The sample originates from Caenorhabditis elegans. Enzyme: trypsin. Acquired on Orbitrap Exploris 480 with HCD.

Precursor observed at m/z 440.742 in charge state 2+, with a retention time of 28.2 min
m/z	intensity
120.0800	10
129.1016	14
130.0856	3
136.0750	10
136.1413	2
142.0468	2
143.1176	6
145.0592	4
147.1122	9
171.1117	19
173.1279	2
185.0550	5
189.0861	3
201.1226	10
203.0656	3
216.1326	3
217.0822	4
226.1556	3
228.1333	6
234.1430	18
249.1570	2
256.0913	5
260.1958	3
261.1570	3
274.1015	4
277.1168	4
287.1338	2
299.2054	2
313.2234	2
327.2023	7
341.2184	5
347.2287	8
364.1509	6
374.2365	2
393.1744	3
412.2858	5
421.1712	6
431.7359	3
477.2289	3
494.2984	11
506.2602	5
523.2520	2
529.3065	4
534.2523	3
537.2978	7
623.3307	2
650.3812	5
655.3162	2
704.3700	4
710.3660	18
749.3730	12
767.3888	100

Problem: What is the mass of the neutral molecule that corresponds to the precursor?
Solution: Neutral mass = 2 × (m/z − 1.00728) = 879.469 Da.

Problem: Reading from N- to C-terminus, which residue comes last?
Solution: K, that is, lysine.

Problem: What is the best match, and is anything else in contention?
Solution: IGSEFLSK
P(correct): 99%

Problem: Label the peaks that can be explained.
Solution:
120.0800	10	imm F
129.1016	14	y1-H2O
130.0856	3	y1-NH3
136.0750	10	none
136.1413	2	none
142.0468	2	none
143.1176	6	a2
145.0592	4	internal-GS
147.1122	9	y1
171.1117	19	b2
173.1279	2	internal-LS-CO
185.0550	5	none
189.0861	3	internal-SE-CO
201.1226	10	internal-LS
203.0656	3	none
216.1326	3	y2-H2O
217.0822	4	internal-SE
226.1556	3	none
228.1333	6	none
234.1430	18	y2
249.1570	2	none
256.0913	5	internal-GSE-H2O
260.1958	3	none
261.1570	3	internal-FL
274.1015	4	internal-GSE
277.1168	4	internal-EF
287.1338	2	none
299.2054	2	none
313.2234	2	none
327.2023	7	none
341.2184	5	none
347.2287	8	y3
364.1509	6	internal-SEF
374.2365	2	none
393.1744	3	none
412.2858	5	none
421.1712	6	internal-GSEF
431.7359	3	precursor-H2O^2
477.2289	3	internal-SEFL
494.2984	11	y4
506.2602	5	a5
523.2520	2	none
529.3065	4	none
534.2523	3	b5
537.2978	7	none
623.3307	2	y5
650.3812	5	none
655.3162	2	none
704.3700	4	none
710.3660	18	y6
749.3730	12	y7-H2O
767.3888	100	y7

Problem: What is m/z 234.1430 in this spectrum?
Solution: What appears at m/z 234.1430 is y2, namely the last 2 residues (SK), charge 1+.

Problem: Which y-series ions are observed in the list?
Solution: y1, y2, y3, y4, y5, y6 and y7.

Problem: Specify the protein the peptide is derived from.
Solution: Aspartate aminotransferase (got-2.2, Q17994), residues 125 to 132.

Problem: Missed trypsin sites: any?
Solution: No.